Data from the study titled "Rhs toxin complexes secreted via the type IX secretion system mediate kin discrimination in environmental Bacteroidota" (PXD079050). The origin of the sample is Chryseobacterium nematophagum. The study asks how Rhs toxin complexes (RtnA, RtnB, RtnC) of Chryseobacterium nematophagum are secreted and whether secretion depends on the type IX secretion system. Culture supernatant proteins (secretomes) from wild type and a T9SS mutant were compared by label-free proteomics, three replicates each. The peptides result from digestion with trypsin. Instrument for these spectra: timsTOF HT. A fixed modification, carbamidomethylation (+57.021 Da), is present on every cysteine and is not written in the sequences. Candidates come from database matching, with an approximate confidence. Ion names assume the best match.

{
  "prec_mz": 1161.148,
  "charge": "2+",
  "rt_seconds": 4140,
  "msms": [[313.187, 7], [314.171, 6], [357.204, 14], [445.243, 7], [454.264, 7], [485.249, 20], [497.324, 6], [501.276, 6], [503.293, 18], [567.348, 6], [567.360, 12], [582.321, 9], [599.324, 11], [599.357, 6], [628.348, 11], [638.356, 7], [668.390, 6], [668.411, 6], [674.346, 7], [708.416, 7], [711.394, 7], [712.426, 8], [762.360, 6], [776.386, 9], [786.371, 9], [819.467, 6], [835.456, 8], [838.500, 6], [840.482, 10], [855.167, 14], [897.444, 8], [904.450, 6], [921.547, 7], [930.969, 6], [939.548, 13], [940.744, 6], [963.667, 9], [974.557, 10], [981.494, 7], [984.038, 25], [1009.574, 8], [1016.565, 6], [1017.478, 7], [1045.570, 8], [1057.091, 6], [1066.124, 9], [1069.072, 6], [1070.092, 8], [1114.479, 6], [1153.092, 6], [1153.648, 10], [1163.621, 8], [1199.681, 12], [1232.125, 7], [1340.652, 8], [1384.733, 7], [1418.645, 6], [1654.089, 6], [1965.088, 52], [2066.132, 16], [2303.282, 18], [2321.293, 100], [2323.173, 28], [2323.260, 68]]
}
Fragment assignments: 485.249: y(3) | 939.548: b(10) | 454.264: b(5) | 567.348: b(6) | 1069.072: y(19)^2+ | 668.390: b(7) | 838.500: b(9)
First choice: ALATPITGLTSLEDVQILYFR [0.90]
Molecular formula: C107H173N25O32 | Explained intensity: 8% | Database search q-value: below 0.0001 | Protein match: Uncharacterized protein (D1632_11750, A0A3M7L6T1) | Location: 41-61 | Observed mass: 2320.281 Da